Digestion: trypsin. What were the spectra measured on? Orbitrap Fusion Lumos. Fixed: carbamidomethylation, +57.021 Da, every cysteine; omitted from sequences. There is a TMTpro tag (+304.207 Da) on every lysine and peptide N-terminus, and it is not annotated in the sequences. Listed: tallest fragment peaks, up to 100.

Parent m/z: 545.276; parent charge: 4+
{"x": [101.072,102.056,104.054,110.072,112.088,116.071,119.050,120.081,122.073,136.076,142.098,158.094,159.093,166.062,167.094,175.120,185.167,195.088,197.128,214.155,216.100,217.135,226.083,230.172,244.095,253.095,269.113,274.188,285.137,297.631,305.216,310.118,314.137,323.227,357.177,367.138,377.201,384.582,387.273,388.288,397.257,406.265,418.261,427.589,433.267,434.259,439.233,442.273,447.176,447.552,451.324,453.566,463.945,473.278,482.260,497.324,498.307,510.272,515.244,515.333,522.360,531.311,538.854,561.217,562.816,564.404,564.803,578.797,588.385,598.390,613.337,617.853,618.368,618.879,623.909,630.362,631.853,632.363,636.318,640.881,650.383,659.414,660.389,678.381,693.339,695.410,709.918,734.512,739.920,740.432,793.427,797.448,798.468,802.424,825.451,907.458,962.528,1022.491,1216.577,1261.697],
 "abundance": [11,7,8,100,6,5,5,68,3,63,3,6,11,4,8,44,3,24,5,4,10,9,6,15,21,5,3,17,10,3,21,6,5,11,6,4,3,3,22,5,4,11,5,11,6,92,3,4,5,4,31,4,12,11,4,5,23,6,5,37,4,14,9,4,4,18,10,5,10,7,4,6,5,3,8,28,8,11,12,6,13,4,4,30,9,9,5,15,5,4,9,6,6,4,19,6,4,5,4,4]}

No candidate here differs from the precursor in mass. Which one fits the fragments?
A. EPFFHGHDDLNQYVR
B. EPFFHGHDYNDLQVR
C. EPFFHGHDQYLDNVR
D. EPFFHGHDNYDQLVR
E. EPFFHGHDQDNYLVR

D; EPFFHGHDNYDQLVR.

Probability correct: 99%
Marked peaks: 175.120 = y1 | 274.188 = y2 | 387.273 = y3 | 515.333 = y4 | 630.362 = y5 | 793.427 = y6 | 907.458 = y7 | 1022.491 = y8 | 1216.577 = y10 | 434.259 = b1 | 531.311 = b2 | 678.381 = b3 | 825.451 = b4 | 510.272 = b6^2 | 578.797 = b7^2 | 636.318 = b8^2 | 693.339 = b9^2 | 158.094 = y1-NH3 | 497.324 = y4-H2O | 498.307 = y4-NH3 | 613.337 = y5-NH3 | 406.265 = a1 | 650.383 = a3 | 167.094 = internal HG-CO | 195.088 = internal HG | 216.100 = internal DQ-CO | 244.095 = internal DQ | 253.095 = internal HD | 285.137 = internal FH | 310.118 = internal GHD | 357.177 = internal DQL | 367.138 = internal HDN | 447.176 = internal HGHD | 101.072 = imm(Q) | 102.056 = imm(E) | 110.072 = imm(H) | 112.088 = imm(R-NH3) | 120.081 = imm(F) | 136.076 = imm(Y) | 305.216 = tag ion